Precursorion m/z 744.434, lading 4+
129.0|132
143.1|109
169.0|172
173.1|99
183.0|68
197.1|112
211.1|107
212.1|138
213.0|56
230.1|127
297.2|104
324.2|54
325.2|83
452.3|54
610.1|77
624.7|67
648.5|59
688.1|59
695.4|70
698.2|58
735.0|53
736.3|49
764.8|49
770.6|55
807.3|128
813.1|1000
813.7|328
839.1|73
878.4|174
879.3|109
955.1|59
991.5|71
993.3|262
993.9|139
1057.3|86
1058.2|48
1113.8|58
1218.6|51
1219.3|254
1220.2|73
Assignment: AASIPVPLIKPVVFTGKDVTEPVKGFHK (very likely, 90%)
Chemical formula: C141H228N34O36
Theoretical neutral mass: 2973.7055 Da
Backbone bonds with an ion: 7 of 27
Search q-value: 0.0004
Order not fixed by the main ion series: P5-V6, P7-L8, P11-K28
Identified fragments:
* 129.0 = y(1)-H2O
* 143.1 = b(2)
* 212.1 = b(3)-H2O
* 230.1 = b(3)
* 325.2 = b(4)-H2O
* 813.1 = y(22)+++
* 878.4 = y(24)+++
* 993.3 = y(18)++
* 1057.3 = y(19)++
* 1113.8 = y(20)++
* 1218.6 = y(22)++

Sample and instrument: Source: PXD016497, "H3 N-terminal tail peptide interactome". Organism(s): Xenopus laevis. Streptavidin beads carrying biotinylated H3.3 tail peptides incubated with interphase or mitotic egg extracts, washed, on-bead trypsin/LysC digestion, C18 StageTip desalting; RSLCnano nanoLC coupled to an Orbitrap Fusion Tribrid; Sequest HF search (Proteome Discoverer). Conditions of this sample: material: egg extract; extract: biotinylated H3.3 N-terminal tail peptide pull-down, streptavidin beads. The sample was digested using trypsin. These are HCD spectra. Expect fragment mass errors of up to 0.5 m/z.